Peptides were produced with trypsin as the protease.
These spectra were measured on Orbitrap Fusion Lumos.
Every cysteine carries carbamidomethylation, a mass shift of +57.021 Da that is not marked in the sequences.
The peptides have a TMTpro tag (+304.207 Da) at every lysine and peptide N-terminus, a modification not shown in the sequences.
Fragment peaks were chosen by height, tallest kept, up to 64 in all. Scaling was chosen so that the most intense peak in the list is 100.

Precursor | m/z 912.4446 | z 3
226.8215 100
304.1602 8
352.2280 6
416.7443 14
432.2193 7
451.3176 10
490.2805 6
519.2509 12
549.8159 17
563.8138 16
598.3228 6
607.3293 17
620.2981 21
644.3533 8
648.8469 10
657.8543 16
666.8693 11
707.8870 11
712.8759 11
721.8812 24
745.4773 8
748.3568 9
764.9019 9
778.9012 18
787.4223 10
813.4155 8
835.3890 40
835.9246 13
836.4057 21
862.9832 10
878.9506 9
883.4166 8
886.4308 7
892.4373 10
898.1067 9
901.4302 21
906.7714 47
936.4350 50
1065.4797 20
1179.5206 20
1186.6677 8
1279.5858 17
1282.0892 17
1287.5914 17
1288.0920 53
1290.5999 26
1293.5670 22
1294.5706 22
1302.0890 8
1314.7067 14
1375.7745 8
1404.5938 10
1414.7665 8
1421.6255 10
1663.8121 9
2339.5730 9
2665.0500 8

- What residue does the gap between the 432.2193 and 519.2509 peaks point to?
  The separation is 87.0316, consistent with serine (S) at residue mass 87.0320.

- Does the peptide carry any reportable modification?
  No reportable modification.

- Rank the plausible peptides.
    RLEEFFSTQNNETSQTSQER (firm)

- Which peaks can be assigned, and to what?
  y2 (304.1602) | b3(2+) (352.2280) | b4(2+) (416.7443) | y3 (432.2193) | b5(2+) (490.2805) | y4 (519.2509) | b6(2+) (563.8138) | b7-H2O(2+) (598.3228) | b7(2+) (607.3293) | y5 (620.2981) | b8-H2O(2+) (648.8469) | b8(2+) (657.8543) | b9-H2O(2+) (712.8759) | b9(2+) (721.8812) | y6 (748.3568) | b10(2+) (778.9012) | y7 (835.3890) | b11(2+) (835.9246) | parent-NH3(3+) (906.7714) | y8 (936.4350) | y9 (1065.4797) | y10 (1179.5206) | y11 (1293.5670) | y11+i (1294.5706) | b8 (1314.7067) | y12-NH3 (1404.5938) | y12 (1421.6255)